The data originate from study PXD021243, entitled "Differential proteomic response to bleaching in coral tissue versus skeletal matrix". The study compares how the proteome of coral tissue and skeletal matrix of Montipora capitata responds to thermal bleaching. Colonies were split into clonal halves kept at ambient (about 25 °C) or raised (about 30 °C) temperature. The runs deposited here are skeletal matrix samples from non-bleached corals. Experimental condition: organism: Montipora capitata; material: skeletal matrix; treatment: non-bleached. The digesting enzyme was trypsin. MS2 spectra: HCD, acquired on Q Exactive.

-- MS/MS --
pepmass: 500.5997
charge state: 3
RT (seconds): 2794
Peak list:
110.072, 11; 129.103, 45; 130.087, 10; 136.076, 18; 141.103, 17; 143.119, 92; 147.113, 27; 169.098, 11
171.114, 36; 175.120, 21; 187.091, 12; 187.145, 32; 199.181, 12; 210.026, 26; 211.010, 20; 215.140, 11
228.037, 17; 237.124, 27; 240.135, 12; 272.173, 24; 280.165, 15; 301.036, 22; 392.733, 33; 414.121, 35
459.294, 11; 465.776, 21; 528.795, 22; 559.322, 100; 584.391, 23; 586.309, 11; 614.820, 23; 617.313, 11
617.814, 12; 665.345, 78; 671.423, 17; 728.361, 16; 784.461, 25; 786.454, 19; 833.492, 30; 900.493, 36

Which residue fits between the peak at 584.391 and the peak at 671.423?
Between the peaks lies a gap of 87.032, matching serine (S), for which the residue mass is 87.032.

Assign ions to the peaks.
143.119 → a2
665.345 → y13^2
900.493 → y8
171.114 → b2
584.391 → y5
614.820 → y12^2
528.795 → y10^2
175.120 → y1
786.454 → y7
671.423 → y6
586.309 → y11^2

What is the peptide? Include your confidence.
AVTGDGVNDSPALKR [99%]

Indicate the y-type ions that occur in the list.
y1, y5, y6, y7, y8, y10, y11, y12 and y13.

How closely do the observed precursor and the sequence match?
That is an error of +2.2 ppm, since the calculated m/z is 500.5986.

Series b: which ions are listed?
b2.